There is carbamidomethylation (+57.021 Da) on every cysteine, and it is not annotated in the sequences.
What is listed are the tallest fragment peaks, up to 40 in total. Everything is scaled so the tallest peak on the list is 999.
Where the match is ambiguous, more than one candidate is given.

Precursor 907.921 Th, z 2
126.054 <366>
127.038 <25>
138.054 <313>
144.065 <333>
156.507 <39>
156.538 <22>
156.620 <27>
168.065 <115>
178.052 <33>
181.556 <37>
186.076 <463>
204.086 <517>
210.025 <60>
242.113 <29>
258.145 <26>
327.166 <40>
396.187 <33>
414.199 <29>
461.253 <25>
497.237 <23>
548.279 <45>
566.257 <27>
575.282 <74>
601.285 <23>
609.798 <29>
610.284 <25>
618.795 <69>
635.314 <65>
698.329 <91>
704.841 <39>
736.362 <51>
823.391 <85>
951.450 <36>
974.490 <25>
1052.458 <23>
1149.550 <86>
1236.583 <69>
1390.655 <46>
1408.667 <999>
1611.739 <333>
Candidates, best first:
- ATSPTQSTSSWQK and O-linked sugar of composition HexNAc2 (+406.159 Da), position not fixed by the fragments (90%)
Precursor neutral mass: 1813.827 Da
Assigned peaks: 138.05 is oxonium HexNAc fragment, 144.07 is oxonium HexNAc fragment, 168.07 is oxonium HexNAc-2H2O, 186.08 is oxonium HexNAc-H2O, 204.09 is oxonium HexNAc, 242.11 is b3-18, 258.15 is y2-17, 327.17 is internal PTQ, 414.20 is internal SPTQ, 461.25 is y3, 548.28 is y4, 575.28 is y10^2, 610.28 is y11-17^2, 618.80 is y11^2, 635.31 is y5, 704.84 is Y0^2, 736.36 is y6, 823.39 is y7, 951.45 is y8, 1149.55 is y10, 1236.58 is y11, 1408.67 is Y0, 1611.74 is Y1

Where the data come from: The specimen is from Homo sapiens. Protein digestion was performed with trypsin. Spectra were recorded on Orbitrap Eclipse using HCD fragmentation.